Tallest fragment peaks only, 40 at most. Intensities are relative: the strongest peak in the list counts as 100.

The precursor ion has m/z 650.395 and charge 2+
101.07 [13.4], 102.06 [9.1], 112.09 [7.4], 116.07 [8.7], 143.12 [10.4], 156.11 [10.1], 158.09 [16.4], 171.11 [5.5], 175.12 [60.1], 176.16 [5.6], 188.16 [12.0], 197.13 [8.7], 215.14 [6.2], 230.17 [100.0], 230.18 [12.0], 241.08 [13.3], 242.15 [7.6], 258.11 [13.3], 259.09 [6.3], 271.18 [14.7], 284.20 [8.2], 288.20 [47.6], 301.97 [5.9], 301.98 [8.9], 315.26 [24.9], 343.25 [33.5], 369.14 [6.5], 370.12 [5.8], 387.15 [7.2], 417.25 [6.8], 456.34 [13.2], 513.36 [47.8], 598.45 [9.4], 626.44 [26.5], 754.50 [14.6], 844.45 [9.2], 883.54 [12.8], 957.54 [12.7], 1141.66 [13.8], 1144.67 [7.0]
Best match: [TMT6plex]-LLGLQEEIR
Reliability: secure
Chemical formula: C55[13C]4H103N14[15N]O17 | Bond coverage: 8 of 8 | Source protein: Homeotic protein female sterile (fs(1)h, P13709) | Observed mass: 1298.775 Da
Fragment annotation: 230.17 intact tag, 175.12 y1, 513.36 b3, 288.20 y2, 343.25 b1, 626.44 b4, 315.26 a1, 158.09 y1-NH3, 271.18 y2-NH3, 754.50 b5, 101.07 immonium Q, 241.08 int EE-H2O, 258.11 int QE, 456.34 b2, 883.54 b6, 957.54 y8, 143.12 int LG-CO, 598.45 a4, 844.45 y7, 102.06 immonium E, 284.20 int LGL, 242.15 int LQ, 112.09 immonium R-NH3, 387.15 int QEE, 417.25 y3, 369.14 int QEE-H2O, 259.09 int EE, 171.11 int LG

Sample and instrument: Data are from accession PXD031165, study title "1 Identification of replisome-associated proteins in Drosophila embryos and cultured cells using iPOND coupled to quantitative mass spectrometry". Species: Drosophila melanogaster. Sample conditions: material: whole embryos; time: 3-5 h after egg laying (post-MZT); extract: iPOND streptavidin pull-down of EdU-labelled nascent chromatin; multiplexed conditions: EdU pulse and thymidine chase replicates. Enzymatic digestion was performed using trypsin. Fragmentation method: HCD.